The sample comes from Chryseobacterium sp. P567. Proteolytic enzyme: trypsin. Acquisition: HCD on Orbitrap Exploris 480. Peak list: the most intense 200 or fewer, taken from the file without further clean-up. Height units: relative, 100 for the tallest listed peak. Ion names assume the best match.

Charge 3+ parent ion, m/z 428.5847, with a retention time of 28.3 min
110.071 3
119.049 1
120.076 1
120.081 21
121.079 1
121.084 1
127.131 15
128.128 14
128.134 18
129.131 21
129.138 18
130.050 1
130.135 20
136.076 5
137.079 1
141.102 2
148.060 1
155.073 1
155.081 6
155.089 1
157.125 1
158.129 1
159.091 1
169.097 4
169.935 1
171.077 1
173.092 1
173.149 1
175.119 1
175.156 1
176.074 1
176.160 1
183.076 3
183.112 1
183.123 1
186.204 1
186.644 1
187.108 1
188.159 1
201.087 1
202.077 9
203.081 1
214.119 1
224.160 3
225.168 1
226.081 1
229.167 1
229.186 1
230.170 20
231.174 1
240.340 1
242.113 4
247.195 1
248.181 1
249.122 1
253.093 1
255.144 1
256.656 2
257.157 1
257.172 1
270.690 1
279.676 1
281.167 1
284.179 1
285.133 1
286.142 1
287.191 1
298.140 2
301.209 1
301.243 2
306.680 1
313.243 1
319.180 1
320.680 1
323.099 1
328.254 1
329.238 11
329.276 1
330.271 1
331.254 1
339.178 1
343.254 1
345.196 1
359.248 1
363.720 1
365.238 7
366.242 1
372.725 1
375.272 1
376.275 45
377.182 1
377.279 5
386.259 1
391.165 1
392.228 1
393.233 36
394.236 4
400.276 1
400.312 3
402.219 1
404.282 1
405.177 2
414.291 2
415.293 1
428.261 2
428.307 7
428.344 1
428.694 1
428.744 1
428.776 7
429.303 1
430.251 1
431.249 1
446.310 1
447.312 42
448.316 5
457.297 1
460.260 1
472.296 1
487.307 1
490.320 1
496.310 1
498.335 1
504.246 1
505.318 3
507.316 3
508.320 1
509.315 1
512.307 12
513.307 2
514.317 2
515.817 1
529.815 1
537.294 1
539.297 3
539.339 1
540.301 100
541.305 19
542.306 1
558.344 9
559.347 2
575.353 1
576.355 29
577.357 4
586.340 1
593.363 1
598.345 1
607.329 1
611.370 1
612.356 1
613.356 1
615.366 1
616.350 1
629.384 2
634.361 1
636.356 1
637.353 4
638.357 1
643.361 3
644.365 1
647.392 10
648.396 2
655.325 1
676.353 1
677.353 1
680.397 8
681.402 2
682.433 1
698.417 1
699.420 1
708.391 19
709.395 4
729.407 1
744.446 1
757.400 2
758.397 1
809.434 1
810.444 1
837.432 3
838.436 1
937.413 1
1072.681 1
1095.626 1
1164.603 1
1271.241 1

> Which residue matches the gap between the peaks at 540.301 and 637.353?
The spacing of 97.052 matches proline (P), whose residue mass is 97.053.

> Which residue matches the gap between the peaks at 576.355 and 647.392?
Delta = 71.037; match: alanine (A) (residue mass 71.037).

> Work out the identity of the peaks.
376.28: y1; 447.31: y2; 224.16: y2++; 576.36: y3; 647.39: y4; 744.45: y5; 372.73: y5++; 393.23: b1; 540.30: b2; 637.35: b3; 708.39: b4; 837.43: b5; 359.25: y1-NH3; 429.30: y2-H2O; 558.34: y3-H2O; 279.68: y3-H2O++; 629.38: y4-H2O; 363.72: y5-H2O++; 365.24: a1; 512.31: a2; 680.40: a4; 809.43: a5; 141.10: int. PA-CO; 169.10: int. PA; 173.09: int. AE-CO; 183.08: int. AE-H2O; 201.09: int. AE; 298.14: int. PAE; 120.08: F immonium; 136.08: Y immonium; 230.17: whole tag; 127.13: reporter ion; 128.13: reporter ion; 128.13: reporter ion; 129.13: reporter ion; 129.14: reporter ion; 130.14: reporter ion; 121.08: F immonium M+1; 137.08: Y immonium M+1; 231.17: whole tag M+1; 366.24: a1 M+1; 377.28: y1 M+1; 394.24: b1 M+1; 448.32: y2 M+1; 513.31: a2 M+1; 541.31: b2 M+1; 542.31: b2 M+2; 559.35: y3-H2O M+1; 577.36: y3 M+1; 638.36: b3 M+1; 648.40: y4 M+1; 681.40: a4 M+1; 709.40: b4 M+1; 810.44: a5 M+1; 838.44: b5 M+1

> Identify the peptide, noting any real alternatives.
[TMT6plex]-YFPAEAK[TMT6plex]
Estimated probability: 99%

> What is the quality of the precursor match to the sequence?
Theoretical m/z 428.5848; mass error -0.3 ppm.

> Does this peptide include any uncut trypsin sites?
No.